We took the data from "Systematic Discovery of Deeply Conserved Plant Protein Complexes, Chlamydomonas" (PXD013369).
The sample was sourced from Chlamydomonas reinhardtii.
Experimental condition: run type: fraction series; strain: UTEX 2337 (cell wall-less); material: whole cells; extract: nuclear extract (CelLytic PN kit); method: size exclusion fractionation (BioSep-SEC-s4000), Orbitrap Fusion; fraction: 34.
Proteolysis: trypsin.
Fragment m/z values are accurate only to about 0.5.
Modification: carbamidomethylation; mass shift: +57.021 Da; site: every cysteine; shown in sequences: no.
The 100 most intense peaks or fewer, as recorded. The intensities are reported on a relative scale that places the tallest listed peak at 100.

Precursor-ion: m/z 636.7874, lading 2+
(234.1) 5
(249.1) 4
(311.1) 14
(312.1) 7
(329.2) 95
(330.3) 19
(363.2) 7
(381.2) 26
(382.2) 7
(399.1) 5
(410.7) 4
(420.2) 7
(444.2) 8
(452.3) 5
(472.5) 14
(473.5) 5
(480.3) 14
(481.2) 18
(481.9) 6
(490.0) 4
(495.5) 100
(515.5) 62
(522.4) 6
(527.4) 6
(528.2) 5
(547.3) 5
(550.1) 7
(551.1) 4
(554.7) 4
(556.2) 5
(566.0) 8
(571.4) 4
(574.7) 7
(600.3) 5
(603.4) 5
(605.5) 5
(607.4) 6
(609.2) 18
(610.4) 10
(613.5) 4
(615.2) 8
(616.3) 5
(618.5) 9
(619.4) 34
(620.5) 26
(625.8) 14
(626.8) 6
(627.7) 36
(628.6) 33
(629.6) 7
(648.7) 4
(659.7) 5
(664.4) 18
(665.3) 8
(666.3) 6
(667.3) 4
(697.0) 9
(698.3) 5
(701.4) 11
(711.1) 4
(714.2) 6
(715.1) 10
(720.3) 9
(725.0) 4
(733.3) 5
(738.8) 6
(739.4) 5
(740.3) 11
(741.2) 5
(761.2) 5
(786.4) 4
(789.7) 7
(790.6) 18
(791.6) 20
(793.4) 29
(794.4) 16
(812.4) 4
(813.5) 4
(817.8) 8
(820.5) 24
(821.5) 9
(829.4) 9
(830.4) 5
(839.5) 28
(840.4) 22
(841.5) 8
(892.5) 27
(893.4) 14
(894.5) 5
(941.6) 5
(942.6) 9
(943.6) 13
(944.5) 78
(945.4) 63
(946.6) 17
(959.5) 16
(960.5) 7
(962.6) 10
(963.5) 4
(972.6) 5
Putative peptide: GWHVEGYDPGR (secure, 99%)
Calculated mass: 1271.5683 Da
Share of listed intensity explained: 37%
Backbone bonds with an ion: 7 of 10
Protein's organism: Chlamydomonas reinhardtii
Stretches of unproven order: G1-W2, P9-R11
Peak labels:
- y3, 329.2
- y4, 444.2
- y5, 607.4
- y6, 664.4
- y7, 793.4
- y8, 892.5
- y9++, 515.5
- b3, 381.2
- b4, 480.3
- b5, 609.2
- b7, 829.4
- b8, 944.5
- y3-H2O, 311.1
- b3-H2O, 363.2
- a4, 452.3
- parent-H2O++, 627.7
- b3 isotope, 382.2
- y6 isotope, 665.3
- y7 isotope, 794.4
- b7 isotope, 830.4
- y8 isotope, 893.4